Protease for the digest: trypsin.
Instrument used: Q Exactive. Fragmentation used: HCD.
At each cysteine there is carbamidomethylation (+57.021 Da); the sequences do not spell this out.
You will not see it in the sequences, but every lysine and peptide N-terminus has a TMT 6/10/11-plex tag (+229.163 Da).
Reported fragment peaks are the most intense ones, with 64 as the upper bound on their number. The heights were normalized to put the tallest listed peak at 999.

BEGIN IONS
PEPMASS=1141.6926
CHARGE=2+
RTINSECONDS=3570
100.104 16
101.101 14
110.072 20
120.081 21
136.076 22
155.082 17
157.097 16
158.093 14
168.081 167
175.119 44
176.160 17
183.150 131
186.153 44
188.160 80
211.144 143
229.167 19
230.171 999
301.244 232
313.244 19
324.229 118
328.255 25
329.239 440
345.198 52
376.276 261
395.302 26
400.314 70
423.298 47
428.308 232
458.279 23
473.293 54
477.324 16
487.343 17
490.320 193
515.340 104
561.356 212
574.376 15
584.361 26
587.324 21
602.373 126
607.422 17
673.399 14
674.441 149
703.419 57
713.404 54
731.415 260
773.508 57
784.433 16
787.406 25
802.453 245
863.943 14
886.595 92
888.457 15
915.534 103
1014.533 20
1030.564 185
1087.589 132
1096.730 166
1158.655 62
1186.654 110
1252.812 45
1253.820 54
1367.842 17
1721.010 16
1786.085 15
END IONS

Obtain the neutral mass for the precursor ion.
2281.371 Da; that is (m/z − 1.00728) times 2.

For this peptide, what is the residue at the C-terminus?
Lysine [K].

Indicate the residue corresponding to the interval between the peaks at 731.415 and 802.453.
That is a gap of 71.038, so it matches alanine (A) (residue mass 71.037).

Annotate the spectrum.
230.171  whole tag
329.239  b1
376.276  y1
731.415  b5
802.453  b6
428.308  b2
301.244  a1
561.356  y3
490.320  y2
1030.564  b8
1096.730  y8
674.441  y4
211.144  internal-PI
1087.589  b9
183.150  internal-PI-28
602.373  b4
324.229  internal-PIL
1186.654  b10
515.340  b3
915.534  b7
886.595  y6
400.314  a2
1158.655  a10
773.508  y5
703.419  a5
1253.820  y10+i
713.404  b5-18
473.293  y2-17
423.298  internal-VPIL
1252.812  y10
584.361  b4-18
1367.842  y11
607.422  internal-PILVLA
487.343  a3
157.097  internal-GV
574.376  a4

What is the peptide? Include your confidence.
VVSSEALDGVPILVLANK (confidence 99%)

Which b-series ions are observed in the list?
b1, b2, b3, b4, b5, b6, b7, b8, b9 and b10.

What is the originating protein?
ADP-ribosylation factor-related protein 1 (Arfrp1, Q8BXL7), residues 118 to 135.

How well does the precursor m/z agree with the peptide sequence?
The computed m/z is 1141.6904; the error is therefore +1.9 ppm.

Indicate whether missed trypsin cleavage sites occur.
No, none.